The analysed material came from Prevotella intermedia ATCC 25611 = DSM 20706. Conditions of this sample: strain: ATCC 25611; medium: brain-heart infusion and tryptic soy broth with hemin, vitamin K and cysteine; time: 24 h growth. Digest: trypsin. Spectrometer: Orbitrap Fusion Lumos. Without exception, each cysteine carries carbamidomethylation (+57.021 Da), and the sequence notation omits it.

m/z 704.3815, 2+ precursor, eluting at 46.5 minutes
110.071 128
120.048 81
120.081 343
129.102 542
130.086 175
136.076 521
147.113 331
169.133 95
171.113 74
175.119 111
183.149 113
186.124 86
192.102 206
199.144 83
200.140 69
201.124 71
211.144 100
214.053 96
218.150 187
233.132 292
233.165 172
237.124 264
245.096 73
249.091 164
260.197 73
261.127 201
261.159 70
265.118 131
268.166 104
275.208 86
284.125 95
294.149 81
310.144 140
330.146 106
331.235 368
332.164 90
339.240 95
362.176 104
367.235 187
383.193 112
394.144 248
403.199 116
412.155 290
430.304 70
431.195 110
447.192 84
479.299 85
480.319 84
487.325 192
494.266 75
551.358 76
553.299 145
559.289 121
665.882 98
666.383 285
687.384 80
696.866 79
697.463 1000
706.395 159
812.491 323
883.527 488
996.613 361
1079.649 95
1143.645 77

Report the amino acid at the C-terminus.
Lysine (K).

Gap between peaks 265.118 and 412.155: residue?
The match is methionine (M) with oxidation: gap 147.037, residue mass 147.035.

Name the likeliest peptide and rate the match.
YTM(ox)LADPLGVLAK
Conf.: secure
Not ruled out: none in contention

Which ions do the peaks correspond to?
- 129.10: y1-H2O
- 130.09: y1-NH3
- 136.08: immonium Y
- 147.11: y1
- 171.11: LG internal
- 183.15: PL-CO internal
- 200.14: y2-H2O
- 201.12: y2-NH3
- 211.14: PL internal
- 218.15: y2
- 233.13: M(ox)L-CO internal
- 237.12: a2
- 249.09: TM(ox) internal
- 261.13: M(ox)L internal
- 265.12: b2
- 268.17: PLG internal
- 284.13: ADP internal
- 331.24: y3
- 332.16: M(ox)LA internal
- 362.18: TM(ox)L internal
- 367.24: PLGV internal
- 383.19: DPLG internal
- 394.14: b3-H2O
- 412.16: b3
- 430.30: y4
- 447.19: M(ox)LAD internal
- 480.32: PLGVL internal
- 487.33: y5
- 551.36: PLGVLA internal
- 697.46: y7
- 812.49: y8
- 883.53: y9
- 996.61: y10
- 1079.65: y11-CH4SO
- 1143.65: y11

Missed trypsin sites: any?
No, none.

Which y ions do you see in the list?
y1, y2, y3, y4, y5, y7, y8, y9, y10 and y11.